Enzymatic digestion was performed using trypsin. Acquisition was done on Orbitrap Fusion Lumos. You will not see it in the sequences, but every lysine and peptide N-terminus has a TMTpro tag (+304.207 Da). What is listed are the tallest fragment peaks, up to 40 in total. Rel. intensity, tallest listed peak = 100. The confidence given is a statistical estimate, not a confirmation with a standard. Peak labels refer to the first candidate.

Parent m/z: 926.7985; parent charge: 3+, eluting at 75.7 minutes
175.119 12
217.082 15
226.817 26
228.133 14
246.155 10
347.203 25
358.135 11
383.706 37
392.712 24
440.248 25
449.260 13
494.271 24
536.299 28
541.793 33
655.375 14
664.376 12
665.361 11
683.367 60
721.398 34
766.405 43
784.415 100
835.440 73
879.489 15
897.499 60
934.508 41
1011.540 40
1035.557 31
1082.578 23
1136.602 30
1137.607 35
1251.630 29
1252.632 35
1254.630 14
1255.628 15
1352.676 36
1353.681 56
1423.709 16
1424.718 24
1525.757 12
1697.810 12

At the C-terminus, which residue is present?
Arginine, written R.

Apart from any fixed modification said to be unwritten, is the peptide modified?
No modifications to list.

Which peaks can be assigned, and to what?
y1 at 175.119; internal DT at 217.082; internal LN at 228.133; y2 at 246.155; y3 at 347.203; internal NAGD at 358.135; y4 at 494.271; b3 at 536.299; a4 at 655.375; y6 at 664.376; b4-H2O at 665.361; b4 at 683.367; y7 at 721.398; b5-H2O at 766.405; b5 at 784.415; y8 at 835.440; b6-H2O at 879.489; b6 at 897.499; y9 at 934.508; b7 at 1011.540; y10 at 1035.557; b8 at 1082.578; y11 at 1136.602; y11 13C at 1137.607; y12 at 1251.630; y12 13C at 1252.632; b10 at 1254.630; b10 13C at 1255.628; y13 at 1352.676; y13 13C at 1353.681; y14 at 1423.709; y14 13C at 1424.718

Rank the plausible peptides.
#1 GSSFTLNAGDTATDTTVNGGLFTAR	99%

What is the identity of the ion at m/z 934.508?
The signal at m/z 934.508 is annotated y9: the last 9 residues (VNGGLFTAR), charge 1+.